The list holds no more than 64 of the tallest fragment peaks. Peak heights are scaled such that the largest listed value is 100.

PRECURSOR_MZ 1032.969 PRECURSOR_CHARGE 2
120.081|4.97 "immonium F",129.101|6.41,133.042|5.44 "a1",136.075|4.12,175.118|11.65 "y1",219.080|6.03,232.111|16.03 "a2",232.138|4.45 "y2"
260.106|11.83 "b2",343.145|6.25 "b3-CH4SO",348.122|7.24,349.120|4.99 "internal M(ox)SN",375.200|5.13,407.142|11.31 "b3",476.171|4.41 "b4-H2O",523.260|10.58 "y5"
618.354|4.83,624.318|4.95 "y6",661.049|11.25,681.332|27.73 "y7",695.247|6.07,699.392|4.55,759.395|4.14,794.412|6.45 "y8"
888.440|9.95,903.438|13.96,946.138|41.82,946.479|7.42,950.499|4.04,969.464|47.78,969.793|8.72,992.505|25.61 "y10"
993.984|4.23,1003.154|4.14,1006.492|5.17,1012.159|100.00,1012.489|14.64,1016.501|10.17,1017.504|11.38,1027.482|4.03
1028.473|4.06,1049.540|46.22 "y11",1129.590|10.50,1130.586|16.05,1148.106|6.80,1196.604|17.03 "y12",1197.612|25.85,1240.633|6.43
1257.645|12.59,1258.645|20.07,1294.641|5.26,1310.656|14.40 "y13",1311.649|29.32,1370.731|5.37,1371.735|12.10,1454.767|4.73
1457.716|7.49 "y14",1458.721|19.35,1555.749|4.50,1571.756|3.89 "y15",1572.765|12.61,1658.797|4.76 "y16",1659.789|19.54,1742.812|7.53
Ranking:
  C(cam)VM(ox)SNFNFGPTLGTGSFGR (99%)
Elemental formula: C89H133N25O28S2 | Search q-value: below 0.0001 | Protein: AGC kinase (TGME49_226030, A0A125YVN4) | Residues: 29-47 | Neutral mass: 2063.923 Da | Residues whose order the peaks leave open: C1-V2, P10-T11, G15-F17

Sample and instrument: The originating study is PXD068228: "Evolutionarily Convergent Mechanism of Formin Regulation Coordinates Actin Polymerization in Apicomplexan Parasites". Biological source: Toxoplasma gondii ME49. Conditions of this sample: strain: ME49; extract: in-gel tryptic digest. Digestion was done with trypsin. The mass spectrometer used for acquisition was Orbitrap Eclipse.